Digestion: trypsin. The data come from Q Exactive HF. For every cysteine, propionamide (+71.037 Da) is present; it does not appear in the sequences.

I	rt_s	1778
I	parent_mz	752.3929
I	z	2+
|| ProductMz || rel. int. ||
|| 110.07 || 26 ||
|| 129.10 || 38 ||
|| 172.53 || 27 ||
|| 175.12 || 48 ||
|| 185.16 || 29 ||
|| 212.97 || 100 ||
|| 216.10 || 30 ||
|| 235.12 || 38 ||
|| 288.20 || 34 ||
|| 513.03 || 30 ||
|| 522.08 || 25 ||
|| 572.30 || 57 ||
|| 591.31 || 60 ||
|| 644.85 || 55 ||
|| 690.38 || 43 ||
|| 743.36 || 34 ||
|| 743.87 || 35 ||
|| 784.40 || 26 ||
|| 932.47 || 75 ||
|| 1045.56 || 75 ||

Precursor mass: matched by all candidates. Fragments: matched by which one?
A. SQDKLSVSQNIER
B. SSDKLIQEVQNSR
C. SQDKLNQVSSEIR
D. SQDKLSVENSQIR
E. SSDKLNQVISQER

Answer: C, SQDKLNQVSSEIR.

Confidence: 99%
Annotated peaks: 932.47 = y8, 1045.56 = y9, 591.31 = y5, 572.30 = b5, 644.85 = y11(2+), 175.12 = y1, 690.38 = y6, 743.87 = precursor-NH3(2+), 288.20 = y2, 216.10 = b2